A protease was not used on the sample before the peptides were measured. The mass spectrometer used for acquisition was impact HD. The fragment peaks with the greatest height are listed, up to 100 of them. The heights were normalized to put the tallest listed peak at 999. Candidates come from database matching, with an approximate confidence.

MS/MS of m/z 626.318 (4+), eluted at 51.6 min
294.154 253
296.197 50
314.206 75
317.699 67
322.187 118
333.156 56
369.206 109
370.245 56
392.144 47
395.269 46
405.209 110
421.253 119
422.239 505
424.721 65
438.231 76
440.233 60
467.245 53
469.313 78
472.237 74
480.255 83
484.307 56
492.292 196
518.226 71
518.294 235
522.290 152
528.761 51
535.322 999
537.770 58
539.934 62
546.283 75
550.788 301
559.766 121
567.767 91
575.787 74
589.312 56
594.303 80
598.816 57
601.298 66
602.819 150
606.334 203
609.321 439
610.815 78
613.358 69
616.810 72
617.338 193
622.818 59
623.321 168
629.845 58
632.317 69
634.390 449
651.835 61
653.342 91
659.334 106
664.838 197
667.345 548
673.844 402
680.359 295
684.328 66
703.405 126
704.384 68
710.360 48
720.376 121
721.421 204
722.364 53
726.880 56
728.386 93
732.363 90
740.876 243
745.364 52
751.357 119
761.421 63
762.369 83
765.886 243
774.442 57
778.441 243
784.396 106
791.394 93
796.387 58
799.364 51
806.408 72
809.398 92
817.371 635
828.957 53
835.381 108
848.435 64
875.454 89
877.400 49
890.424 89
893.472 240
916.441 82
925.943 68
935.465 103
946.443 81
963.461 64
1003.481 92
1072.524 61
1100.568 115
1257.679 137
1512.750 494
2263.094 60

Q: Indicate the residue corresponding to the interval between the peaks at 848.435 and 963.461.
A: The residue matching the gap of 115.026 is aspartate (D), residue mass 115.027.

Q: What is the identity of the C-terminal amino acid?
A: That is phenylalanine (F).

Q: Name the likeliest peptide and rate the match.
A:
- IHAVANNQDKLEFEDGSVLKQF	0.99

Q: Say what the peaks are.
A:
mz,ion
422.239,y3
535.322,y4
634.390,y5
317.699,y5++
721.421,y6
778.441,y7
893.472,y8
322.187,b3
421.253,b4
492.292,b5
606.334,b6
720.376,b7
848.435,b8
424.721,b8++
963.461,b9
546.283,b10++
602.819,b11++
667.345,b12++
740.876,b13++
405.209,y3-NH3
518.294,y4-NH3
703.405,y6-H2O
761.421,y7-NH3
875.454,y8-H2O
438.231,y8-H2O++
589.312,b6-NH3
946.443,b9-NH3
537.770,b10-NH3++
732.363,b13-NH3++
796.387,b14-H2O++
925.943,b17-H2O++
935.465,a9
370.245,int LKQ
392.144,int FED
469.313,int VLKQ